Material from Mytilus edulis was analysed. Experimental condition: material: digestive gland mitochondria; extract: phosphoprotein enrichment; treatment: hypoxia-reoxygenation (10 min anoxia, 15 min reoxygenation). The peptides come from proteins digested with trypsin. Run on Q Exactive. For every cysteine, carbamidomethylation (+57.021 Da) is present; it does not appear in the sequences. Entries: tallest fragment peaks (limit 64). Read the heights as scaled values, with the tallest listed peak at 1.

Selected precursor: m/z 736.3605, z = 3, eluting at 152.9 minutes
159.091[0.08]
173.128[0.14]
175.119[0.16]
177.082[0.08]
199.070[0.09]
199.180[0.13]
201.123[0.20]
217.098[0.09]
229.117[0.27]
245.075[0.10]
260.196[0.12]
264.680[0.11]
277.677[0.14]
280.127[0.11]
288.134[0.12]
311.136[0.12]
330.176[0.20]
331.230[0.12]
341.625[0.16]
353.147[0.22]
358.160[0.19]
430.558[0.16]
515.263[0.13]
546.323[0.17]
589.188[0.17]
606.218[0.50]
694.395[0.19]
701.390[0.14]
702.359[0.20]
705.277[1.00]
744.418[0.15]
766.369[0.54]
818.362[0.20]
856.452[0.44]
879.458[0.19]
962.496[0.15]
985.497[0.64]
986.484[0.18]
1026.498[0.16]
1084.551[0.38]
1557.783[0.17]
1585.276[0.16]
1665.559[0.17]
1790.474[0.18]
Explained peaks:
260.196: y2 +LK
331.230: y3 +A
546.323: y5 +SQ
856.452: y7 +YF
985.497: y8 +E
1084.551: y9 +V
606.218: b5
705.277: b6 +V
818.362: b7 +I
589.188: b5-NH3
201.123: int. VE-CO
229.117: int. VE
311.136: int. YF
Peptide: M[Oxidation]ETNNVIFSAVEYFSQALK (almost certain, 99%)
Modifications: oxidation on M1 | Elemental formula: C99H151N23O32S | Matched intensity: 46% | Backbone bonds with an ion: 9 of 18 | Source protein: DOCK3 (MEDL_32974, A0A8S3SFP6) | Position in protein: 1095-1113 | Order taken from the database: M1-N5, F8-A10, Y13-F14, S15-Q16, L18-K19